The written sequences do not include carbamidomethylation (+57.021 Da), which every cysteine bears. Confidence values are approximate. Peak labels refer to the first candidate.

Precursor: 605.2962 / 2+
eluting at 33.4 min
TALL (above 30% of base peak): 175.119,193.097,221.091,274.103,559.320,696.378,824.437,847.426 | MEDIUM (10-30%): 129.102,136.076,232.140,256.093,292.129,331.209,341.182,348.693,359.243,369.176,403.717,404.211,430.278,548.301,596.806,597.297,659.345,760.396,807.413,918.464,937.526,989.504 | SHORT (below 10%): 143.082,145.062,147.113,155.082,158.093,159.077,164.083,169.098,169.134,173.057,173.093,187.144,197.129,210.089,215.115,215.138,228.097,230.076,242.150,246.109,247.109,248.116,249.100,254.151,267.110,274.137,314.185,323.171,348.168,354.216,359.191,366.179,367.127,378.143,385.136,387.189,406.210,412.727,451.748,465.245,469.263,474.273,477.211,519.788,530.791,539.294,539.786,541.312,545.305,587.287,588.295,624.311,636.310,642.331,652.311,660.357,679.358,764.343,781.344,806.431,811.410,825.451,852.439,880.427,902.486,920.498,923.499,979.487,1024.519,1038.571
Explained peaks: y1 at 175.119, y3 at 359.243, y4 at 474.273, y5 at 545.305, y6 at 659.345, y7 at 760.396, y8 at 847.426, y9 at 918.464, y10 at 989.504, b2 at 221.091, b3 at 292.129, y1-NH3 at 158.093, y6-NH3 at 642.331, a2 at 193.097, imm(Y) at 136.076
Top candidate: GYAASTNADALR
Confidence in the match: very high, 99%
Could also be: nothing close
PTMs: none | Formula: C50H80N16O19 | Calculated monoisotopic mass: 1208.5786 Da | Mass error: -0.6 ppm | Bond coverage: 9 of 11 | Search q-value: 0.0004 | Source protein: HAD-superfamily hydrolase, subfamily IA (Rmet_0110, Q1LS80) | Precursor neutral mass: 1208.578 Da | Order taken from the database: G1-Y2, A10-L11

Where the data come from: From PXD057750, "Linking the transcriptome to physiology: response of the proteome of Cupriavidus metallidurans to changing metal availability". The sample under study is from Cupriavidus metallidurans CH34. Experimental condition: medium: Tris-buffered mineral salt medium with sodium gluconate. Cleavage enzyme: trypsin. Spectra were recorded on Orbitrap Exploris 480 using HCD fragmentation.